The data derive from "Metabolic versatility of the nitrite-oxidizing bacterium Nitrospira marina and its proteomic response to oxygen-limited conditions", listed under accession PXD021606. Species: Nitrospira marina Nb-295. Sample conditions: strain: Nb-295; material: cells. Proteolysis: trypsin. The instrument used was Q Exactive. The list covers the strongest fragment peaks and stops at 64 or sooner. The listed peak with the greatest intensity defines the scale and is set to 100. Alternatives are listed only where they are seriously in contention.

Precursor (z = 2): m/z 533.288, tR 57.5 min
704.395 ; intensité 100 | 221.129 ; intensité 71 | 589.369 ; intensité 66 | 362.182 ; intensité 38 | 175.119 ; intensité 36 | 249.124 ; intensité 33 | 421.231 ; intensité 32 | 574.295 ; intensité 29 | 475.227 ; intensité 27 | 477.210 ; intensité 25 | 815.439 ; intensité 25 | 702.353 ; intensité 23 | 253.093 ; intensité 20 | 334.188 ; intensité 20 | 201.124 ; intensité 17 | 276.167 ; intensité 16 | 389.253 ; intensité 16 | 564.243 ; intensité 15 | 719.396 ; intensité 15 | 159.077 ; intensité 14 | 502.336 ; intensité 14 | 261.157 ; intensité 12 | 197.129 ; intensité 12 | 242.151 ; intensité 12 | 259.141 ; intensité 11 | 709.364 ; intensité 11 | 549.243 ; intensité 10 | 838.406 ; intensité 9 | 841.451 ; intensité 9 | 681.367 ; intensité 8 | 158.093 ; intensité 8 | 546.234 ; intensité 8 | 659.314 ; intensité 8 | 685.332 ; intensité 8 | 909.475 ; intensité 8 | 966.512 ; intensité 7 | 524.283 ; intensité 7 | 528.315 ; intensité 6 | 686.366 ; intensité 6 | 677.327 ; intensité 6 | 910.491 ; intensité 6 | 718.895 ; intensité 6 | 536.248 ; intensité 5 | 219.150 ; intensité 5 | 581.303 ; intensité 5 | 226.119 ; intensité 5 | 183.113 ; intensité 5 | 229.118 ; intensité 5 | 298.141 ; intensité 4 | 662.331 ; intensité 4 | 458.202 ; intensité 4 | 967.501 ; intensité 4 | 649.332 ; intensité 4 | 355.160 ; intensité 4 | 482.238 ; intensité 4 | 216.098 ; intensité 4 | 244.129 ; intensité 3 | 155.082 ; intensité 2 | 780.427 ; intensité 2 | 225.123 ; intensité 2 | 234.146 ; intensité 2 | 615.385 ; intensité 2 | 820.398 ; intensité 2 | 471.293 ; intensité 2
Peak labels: 175.119 y1, 276.167 y2, 389.253 y3, 502.336 y4, 589.369 y5, 704.395 y6, 841.451 y7, 421.231 y7(2+), 225.123 b2, 362.182 b3, 477.210 b4, 564.243 b5, 677.327 b6, 158.093 y1-17, 259.141 y2-17, 546.234 b5-18, 659.314 b6-18, 197.129 a2, 334.188 a3, 536.248 a5, 649.332 a6, 524.283 prec-18(2+), 183.113 int(SL-18), 201.124 int(SL), 253.093 int(HD)
Top candidate: (pyro)-QIHDSLITR (confidence 0.99)
Modifications: cyclisation to pyroglutamate on the N-terminus
Cleavages seen: 7 of 8
Observed mass: 1064.561 Da